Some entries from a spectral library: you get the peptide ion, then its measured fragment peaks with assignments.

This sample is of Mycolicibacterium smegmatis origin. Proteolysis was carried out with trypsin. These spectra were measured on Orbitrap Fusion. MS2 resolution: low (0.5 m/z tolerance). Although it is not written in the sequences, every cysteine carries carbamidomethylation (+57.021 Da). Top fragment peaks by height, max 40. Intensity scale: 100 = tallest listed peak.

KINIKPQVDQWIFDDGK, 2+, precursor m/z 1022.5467
129.14   100% = y1-H2O
130.13   15%
197.19   28%
200.21   41%
204.14   45% = y2
214.23   19% = a2
224.22   16% = b2-H2O
226.18   24%
228.15   72%
242.11   26% = b2
311.33   19%
319.12   54% = y3
325.18   16%
338.23   18% = b3-H2O
339.22   36% = b3-NH3
341.24   16%
356.27   36% = b3
373.27   17%
424.30   28%
434.19   41% = y4
440.13   18%
441.36   97% = a4
442.31   20%
452.27   22% = b4-NH3
469.35   59% = b4
470.29   19% = b4 M+1
568.29   19%
581.32   79% = y5
582.18   23% = y5 M+1
597.39   76% = b5
598.38   28% = b5 M+1
634.36   35%
635.27   17%
694.43   30% = b6 or y6
695.47   17%
867.50   18%
880.50   16% = y7
1014.17   23%
1447.69   23% = y12
1448.67   30%
Match probability: 99%

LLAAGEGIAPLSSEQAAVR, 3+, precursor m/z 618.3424
129.14   35%
130.16   30%
136.15   62%
143.04   24%
157.07   21% = y1-H2O
159.07   34%
169.13   39%
171.03   22%
173.15   53% = y3^2
175.08   59% = y1
183.09   40%
185.16   26% = b4^2
193.08   89%
197.10   21%
199.14   53% = a2
200.23   27%
201.14   25%
209.16   28% = b2-H2O
221.13   32%
227.13   33% = b2
290.20   41%
298.06   24%
308.10   32%
360.23   36%
416.27   34% = y4
513.35   21%
520.37   22% = y10-H2O^2
544.42   40% = y5
600.63   21%
612.24   21%
674.13   21%
760.44   44% = y7
816.47   84%
847.44   100% = y8
848.43   27% = y8 M+1
960.47   27% = y9
1016.59   47%
1038.61   26%
1057.58   52% = y10
1058.65   21% = y10 M+1
Match probability: 99%

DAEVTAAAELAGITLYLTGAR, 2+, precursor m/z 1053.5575
175.17   28% = y1
185.09   24%
187.14   22% = b2
201.13   33%
213.11   29%
215.19   19%
229.17   26% = y2-NH3
242.18   22%
243.14   19%
297.30   26%
303.19   25% = y3
316.16   61% = b3
345.14   23%
355.24   39%
357.16   23%
359.21   20%
369.16   22%
385.33   21%
389.18   22%
415.25   28% = b4
427.23   20%
470.25   25%
488.23   21% = a5
516.33   21% = b5
517.30   21% = y5
525.29   20%
541.26   26%
569.32   33% = b6-H2O
638.82   19%
680.39   37% = y6
729.44   23% = b8
894.42   57% = y8
895.38   23% = y8 M+1
1007.49   21% = y9
1064.65   100% = y10
1065.66   23% = y10 M+1
1135.66   69% = y11
1136.63   26% = y11 M+1
1248.68   31% = y12
1377.84   49% = y13
Match probability: 99%